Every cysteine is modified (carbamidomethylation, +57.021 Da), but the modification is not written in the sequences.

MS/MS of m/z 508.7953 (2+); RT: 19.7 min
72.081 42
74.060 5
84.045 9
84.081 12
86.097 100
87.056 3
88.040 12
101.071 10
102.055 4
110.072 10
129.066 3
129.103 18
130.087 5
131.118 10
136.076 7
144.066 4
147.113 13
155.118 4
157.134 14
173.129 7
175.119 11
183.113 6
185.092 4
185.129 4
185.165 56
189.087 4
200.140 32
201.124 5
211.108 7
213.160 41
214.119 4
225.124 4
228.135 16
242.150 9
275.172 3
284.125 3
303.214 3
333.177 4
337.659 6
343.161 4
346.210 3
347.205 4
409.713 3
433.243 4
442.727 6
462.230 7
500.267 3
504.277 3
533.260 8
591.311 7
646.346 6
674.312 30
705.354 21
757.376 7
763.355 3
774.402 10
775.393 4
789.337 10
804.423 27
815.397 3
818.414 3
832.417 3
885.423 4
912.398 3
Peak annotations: y1 +K 147.113; y2 +Q 275.172; y3 +A 346.210; y4 +S 433.243; y5 +A 504.277; y6 +S 591.311; y7 +N 705.354; y8 +V 804.423; b2 +VL 213.160; y1-H2O 129.103; y1-NH3 130.087; a2 185.165; internal VN 214.119; V immonium 72.081; Q-NH3 immonium 84.045; K-NH3 immonium 84.081; L/I immonium 86.097; N immonium 87.056; Q immonium 101.071
Peptide matches:
1. VLVNSASAQK (prob. 99%)
Modified residues: none; Elemental formula: C43H77N13O15; Calculated monoisotopic mass: 1015.5662 Da; Intensity explained: 55%; Bonds covered: 8 of 9; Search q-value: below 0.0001; Protein: CLIP-associating protein 2 (Clasp2, Q8BRT1); Organism: Mus musculus
Likely interfering peptide: NLDPDDTAR/2 at m/z 508.74, with y1 175.119; b2 228.135; b3 343.161; y3 347.205; y4 462.230; y6 674.312; y7 789.337

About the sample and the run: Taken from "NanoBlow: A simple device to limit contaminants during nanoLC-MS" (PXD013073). Species of origin: Mus musculus. Sample details: material: brain tryptic digest; dose: 100 ng peptide injected. The proteins had been digested by trypsin. The measurements used Q Exactive as the mass spectrometer and HCD for fragmentation.